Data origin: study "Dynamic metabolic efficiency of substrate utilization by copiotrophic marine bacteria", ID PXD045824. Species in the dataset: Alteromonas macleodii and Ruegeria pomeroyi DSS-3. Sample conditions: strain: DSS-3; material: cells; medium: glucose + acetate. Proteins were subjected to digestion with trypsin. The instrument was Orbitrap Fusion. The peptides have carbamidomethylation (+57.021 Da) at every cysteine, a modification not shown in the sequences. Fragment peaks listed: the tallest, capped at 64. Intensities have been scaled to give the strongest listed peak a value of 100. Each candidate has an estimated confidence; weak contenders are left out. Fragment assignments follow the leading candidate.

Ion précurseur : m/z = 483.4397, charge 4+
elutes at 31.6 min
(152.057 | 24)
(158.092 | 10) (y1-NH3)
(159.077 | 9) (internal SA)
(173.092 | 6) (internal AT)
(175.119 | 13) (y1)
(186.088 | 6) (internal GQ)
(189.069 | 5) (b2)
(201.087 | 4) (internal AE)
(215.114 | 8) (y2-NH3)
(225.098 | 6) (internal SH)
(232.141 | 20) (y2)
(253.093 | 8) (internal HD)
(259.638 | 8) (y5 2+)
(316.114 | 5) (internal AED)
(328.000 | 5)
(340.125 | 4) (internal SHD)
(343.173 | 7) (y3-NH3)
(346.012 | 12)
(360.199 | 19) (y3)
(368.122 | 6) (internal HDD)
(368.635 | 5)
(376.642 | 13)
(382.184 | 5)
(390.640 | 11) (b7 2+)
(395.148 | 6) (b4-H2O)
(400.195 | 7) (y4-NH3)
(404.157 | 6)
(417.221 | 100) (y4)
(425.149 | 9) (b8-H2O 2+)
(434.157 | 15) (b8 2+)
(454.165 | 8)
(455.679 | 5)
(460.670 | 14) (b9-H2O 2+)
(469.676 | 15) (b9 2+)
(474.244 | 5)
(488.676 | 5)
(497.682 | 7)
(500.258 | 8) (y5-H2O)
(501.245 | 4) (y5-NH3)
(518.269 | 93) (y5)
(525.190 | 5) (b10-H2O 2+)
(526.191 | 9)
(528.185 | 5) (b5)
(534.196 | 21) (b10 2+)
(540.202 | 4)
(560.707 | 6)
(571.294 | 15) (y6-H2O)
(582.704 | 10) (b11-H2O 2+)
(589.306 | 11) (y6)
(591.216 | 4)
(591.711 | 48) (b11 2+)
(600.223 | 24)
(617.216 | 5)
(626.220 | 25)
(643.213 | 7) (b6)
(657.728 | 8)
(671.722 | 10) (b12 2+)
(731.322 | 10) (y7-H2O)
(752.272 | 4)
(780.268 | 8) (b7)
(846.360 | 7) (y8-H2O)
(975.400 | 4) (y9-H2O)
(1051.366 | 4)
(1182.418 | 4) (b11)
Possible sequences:
1. MGSHDDHSAEDCATGQGR - 99%
Error: -1.7 ppm | Bond coverage: 14 of 17 | From protein: Alkylphosphonate utilization protein PhnM, putative (SPO0891, Q5LV11) | Protein positions: 223-240 | Protein's organism: Ruegeria pomeroyi